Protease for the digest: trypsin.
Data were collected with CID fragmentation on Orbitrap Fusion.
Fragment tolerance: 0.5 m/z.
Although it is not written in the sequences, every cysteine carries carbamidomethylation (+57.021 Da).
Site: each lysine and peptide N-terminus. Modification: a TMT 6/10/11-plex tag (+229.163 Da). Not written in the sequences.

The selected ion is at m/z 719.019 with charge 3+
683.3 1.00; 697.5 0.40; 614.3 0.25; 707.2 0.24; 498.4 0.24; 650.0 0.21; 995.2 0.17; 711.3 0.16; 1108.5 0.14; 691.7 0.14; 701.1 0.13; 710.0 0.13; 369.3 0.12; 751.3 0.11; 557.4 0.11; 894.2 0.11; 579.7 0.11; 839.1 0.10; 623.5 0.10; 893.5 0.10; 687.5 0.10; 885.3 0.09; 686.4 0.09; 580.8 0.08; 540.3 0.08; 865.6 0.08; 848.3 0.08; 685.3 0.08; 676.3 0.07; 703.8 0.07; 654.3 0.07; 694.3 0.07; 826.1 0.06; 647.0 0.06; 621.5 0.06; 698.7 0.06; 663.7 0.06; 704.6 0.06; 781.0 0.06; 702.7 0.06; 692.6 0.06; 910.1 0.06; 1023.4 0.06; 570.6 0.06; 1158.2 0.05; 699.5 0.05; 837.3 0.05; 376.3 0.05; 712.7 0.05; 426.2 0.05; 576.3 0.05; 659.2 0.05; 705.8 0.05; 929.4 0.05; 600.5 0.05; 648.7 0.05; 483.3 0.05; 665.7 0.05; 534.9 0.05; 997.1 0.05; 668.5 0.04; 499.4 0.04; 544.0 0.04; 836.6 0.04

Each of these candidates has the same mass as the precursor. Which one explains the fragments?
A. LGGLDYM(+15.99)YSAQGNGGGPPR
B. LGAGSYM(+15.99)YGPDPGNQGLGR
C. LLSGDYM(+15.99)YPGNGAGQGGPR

Choice A (LGGLDYM(+15.99)YSAQGNGGGPPR). Matching the b and y ions to the spectrum gives 16 for A, 1 for B and 2 for C.

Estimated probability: 99%
Ion assignments: 369.3 y3+, 426.2 y4+, 483.3 y5+, 498.4 b7++, 540.3 y6+, 579.7 b8++, 614.3 b9-H2O++, 623.5 b9++, 650.0 b10-H2O++, 685.3 b5+, 694.3 y8-NH3+, 711.3 y8+, 751.3 b12++, 839.1 y9+, 848.3 b6+, 894.2 b16++